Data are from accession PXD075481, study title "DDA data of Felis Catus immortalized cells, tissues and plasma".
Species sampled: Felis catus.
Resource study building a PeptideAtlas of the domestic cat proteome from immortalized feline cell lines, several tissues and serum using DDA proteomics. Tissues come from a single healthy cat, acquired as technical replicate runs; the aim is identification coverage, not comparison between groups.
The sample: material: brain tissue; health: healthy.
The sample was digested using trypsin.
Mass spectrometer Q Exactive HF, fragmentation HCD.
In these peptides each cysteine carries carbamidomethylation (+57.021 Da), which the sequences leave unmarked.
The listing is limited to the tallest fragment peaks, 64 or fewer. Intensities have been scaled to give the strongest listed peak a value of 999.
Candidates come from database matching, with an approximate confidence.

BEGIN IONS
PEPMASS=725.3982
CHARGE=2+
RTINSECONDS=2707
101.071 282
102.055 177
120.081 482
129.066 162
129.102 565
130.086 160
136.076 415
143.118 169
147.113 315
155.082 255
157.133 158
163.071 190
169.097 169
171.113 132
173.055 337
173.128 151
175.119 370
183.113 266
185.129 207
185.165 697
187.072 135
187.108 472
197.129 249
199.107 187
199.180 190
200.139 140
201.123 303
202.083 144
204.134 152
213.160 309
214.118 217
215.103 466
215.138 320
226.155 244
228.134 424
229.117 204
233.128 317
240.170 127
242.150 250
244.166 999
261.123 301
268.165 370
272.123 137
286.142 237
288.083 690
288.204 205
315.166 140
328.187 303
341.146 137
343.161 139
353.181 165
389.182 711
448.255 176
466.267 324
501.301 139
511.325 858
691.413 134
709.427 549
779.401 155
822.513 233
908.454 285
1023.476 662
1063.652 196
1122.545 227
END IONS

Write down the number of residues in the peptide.
The peptide has 15 residues.

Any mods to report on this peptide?
None.

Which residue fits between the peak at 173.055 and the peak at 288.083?
The match is aspartate (D): gap 115.028, residue mass 115.027.

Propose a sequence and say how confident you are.
GDDVGALLPTPGLPK
Confidence: 99%
Alternative assignments: none

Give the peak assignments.
147.113 = y1 | 244.166 = y2 | 511.325 = y5 | 709.427 = y7 | 822.513 = y8 | 1063.652 = y11 | 173.055 = b2 | 288.083 = b3 | 129.102 = y1-H2O | 130.086 = y1-NH3 | 226.155 = y2-H2O | 691.413 = y7-H2O | 228.134 = int. VGA | 242.150 = int. GAL | 268.165 = int. PGL | 272.123 = int. DVG | 343.161 = int. DVGA | 353.181 = int. PTPG | 466.267 = int. PTPGL